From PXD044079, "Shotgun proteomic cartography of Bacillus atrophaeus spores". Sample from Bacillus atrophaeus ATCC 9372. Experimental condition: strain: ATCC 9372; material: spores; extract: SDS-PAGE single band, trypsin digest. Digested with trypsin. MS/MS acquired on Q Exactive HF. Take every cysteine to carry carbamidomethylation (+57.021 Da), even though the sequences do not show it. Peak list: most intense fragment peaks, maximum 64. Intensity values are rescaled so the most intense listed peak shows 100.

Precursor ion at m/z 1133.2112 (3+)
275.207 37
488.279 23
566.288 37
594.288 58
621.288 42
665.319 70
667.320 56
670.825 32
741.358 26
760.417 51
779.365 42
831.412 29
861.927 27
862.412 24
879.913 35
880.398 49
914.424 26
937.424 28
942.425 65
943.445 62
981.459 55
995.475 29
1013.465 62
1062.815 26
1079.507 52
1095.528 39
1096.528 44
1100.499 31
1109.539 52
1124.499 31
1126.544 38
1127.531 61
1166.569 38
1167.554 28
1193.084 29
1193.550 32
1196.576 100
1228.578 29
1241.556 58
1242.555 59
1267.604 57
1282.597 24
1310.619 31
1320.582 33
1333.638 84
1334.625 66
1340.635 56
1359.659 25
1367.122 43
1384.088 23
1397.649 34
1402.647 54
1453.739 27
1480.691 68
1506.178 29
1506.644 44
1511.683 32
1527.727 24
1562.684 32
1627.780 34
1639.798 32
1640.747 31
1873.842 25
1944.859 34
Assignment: VLDEHANYALDVLADMFFHSSFDENELKK, 99%
Mods: none | Theoretical neutral mass: 3396.5973 Da | Precursor error: +4.3 ppm | Protein match: MlpA (BATR1942_06160, A0ABM5LWN6) | Protein positions: 90-118 | Species: Bacillus atrophaeus | Residues the ladder does not order: V1-H5, S21-D23, E24-L27
Annotation: 275.207 -> y2 | 566.288 -> a5 | 594.288 -> b5 | 621.288 -> b11++ | 665.319 -> b6 | 667.320 -> y11++ | 670.825 -> b12++ | 760.417 -> y6 | 779.365 -> b7 | 879.913 -> y14++ | 937.424 -> y15++ | 942.425 -> b8 | 995.475 -> b9-H2O | 1013.465 -> b9 | 1109.539 -> y9 | 1126.544 -> b10 | 1127.531 -> precursor-NH3+++ | 1193.084 -> y20++ | 1196.576 -> y10 | 1228.578 -> y21++ | 1241.556 -> b11 | 1242.555 -> b11 iso1 | 1310.619 -> b23-H2O++ | 1333.638 -> y11 | 1340.635 -> b12 | 1367.122 -> y23++ | 1402.647 -> y24++ | 1453.739 -> b13 | 1480.691 -> y12 | 1627.780 -> y13 | 1639.798 -> b15 | 1640.747 -> y28-H2O++ | 1873.842 -> y15 | 1944.859 -> y16